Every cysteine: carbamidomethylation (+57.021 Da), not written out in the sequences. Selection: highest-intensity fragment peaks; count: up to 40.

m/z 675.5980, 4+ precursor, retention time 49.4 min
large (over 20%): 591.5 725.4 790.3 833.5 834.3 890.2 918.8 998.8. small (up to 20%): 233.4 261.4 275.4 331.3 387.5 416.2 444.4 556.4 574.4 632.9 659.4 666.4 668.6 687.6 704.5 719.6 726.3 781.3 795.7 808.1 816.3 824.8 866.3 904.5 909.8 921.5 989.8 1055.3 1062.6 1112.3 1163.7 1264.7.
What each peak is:
275.4 → y2 +KK
719.6 → y6
833.5 → y7 +N
1062.6 → y9 +TK
1163.7 → y10 +T
1264.7 → y11 +T
632.9 → y11++
668.6 → y12++ +A
725.4 → y13++ +N
790.3 → y14++ +E
556.4 → y15+++ +S
890.2 → y16++ +L
918.8 → y17++ +G
998.8 → y18++ +C
666.4 → y18+++
1055.3 → y19++ +L
1112.3 → y20++ +N
261.4 → b2 +IF
591.5 → b5 +SEN
704.5 → b6 +L
921.5 → b8 +CG
659.4 → y12-H2O++
781.3 → y14-H2O++
909.8 → y17-H2O++
989.8 → y18-H2O++
574.4 → b5-NH3
904.5 → b8-NH3
First choice: IFSENLCGLSENATTTKNPAYIKK
Conf.: 99%
Modifications: only the fixed ones
Elemental formula: C118H191N31O39S
Monoisotopic mass: 2698.3636 Da
Mass error: -0.3 ppm
Explained intensity: 73%
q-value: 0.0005
Organism: Pogona vitticeps
Neutral mass: 2698.363 Da
Residues the ladder does not order: I1-F2, S3-E4, T16-K17, P19-I22

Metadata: In terms of species, the sample is from Pogona vitticeps. Protease: trypsin. The instrument was Orbitrap Fusion Lumos. Low-resolution MS/MS; allow 0.5 m/z on fragment masses.